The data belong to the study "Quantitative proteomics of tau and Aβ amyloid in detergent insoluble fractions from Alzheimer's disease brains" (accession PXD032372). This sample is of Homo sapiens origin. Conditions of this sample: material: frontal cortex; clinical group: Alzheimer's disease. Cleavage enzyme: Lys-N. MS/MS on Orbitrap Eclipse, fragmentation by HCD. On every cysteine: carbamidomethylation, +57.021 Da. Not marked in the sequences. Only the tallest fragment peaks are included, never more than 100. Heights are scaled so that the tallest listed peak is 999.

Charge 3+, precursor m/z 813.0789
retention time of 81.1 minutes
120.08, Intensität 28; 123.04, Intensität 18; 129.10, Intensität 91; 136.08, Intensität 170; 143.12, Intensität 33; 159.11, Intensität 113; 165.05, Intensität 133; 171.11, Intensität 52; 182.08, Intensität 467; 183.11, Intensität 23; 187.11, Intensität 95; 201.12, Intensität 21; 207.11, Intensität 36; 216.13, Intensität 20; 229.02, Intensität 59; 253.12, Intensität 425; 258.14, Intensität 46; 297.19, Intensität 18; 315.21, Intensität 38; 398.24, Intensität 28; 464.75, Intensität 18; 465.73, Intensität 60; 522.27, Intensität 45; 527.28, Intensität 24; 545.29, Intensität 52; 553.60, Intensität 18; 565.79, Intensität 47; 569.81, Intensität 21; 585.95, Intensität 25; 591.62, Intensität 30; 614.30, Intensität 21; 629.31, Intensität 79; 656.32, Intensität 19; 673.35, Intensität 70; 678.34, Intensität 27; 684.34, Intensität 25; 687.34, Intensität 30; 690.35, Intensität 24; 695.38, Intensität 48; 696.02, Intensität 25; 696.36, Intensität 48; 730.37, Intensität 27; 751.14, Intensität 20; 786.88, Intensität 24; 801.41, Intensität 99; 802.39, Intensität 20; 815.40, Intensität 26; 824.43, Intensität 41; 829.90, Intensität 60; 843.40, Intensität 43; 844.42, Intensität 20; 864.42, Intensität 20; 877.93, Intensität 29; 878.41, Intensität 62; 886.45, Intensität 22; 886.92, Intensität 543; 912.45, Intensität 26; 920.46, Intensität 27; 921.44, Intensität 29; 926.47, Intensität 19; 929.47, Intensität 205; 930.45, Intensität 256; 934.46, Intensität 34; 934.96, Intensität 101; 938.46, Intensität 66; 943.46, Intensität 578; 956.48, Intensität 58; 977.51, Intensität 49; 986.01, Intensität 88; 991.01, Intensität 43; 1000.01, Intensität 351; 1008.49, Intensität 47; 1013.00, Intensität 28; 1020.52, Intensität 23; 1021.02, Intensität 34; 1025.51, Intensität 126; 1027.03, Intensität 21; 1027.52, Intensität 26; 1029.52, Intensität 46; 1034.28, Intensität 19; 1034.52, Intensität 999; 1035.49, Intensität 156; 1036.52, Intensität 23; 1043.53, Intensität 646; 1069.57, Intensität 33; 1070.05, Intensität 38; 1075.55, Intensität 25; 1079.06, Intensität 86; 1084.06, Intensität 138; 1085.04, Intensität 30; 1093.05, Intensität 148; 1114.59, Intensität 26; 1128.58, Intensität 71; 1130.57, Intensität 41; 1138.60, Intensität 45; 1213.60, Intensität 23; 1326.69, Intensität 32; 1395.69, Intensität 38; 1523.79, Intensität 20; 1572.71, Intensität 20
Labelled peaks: 136.08 (Y immonium), 143.12 (internal VA-CO), 159.11 (internal SV-CO), 171.11 (internal VA), 182.08 (y1), 183.11 (internal VT-H2O), 187.11 (internal SV), 201.12 (internal VT), 216.13 (b2), 253.12 (y2), 258.14 (internal SVA), 297.19 (b3-H2O), 315.21 (b3), 398.24 (b4-H2O), 465.73 (b9 2+), 522.27 (b10 2+), 527.28 (b5-H2O), 545.29 (b5), 565.79 (b11 2+), 656.32 (b6-NH3), 673.35 (b6), 687.34 (b13 2+), 730.37 (b7), 801.41 (b8), 829.90 (b15 2+), 878.41 (b16-NH3 2+), 886.92 (b16 2+), 930.45 (b9), 934.46 (b17-H2O 2+), 934.96 (b17-NH3 2+), 938.46 (y17-NH3 2+), 943.46 (b17 2+), 991.01 (b18-H2O 2+), 1000.01 (b18 2+), 1034.52 (b19-H2O 2+), 1043.53 (b10), 1084.06 (b20-H2O 2+), 1093.05 (b20 2+), 1128.58 (b21 2+), 1130.57 (b11)
Proposed sequence: KSVTEQGAELSNEERNLLSVAY
Reliability: secure
Modifications: none; Molecular formula: C103H169N29O39; Error: +0.7 ppm; Intensity explained: 71%; Bonds covered: 16 of 21; Protein match: 14-3-3 protein zeta/delta (YWHAZ, P63104); Residues: 27-48; Organism: Homo sapiens; Measured neutral mass: 2436.215 Da; Residues the ladder does not order: K1-S2, T4-E5, N12-E13, E14-R15, S19-V20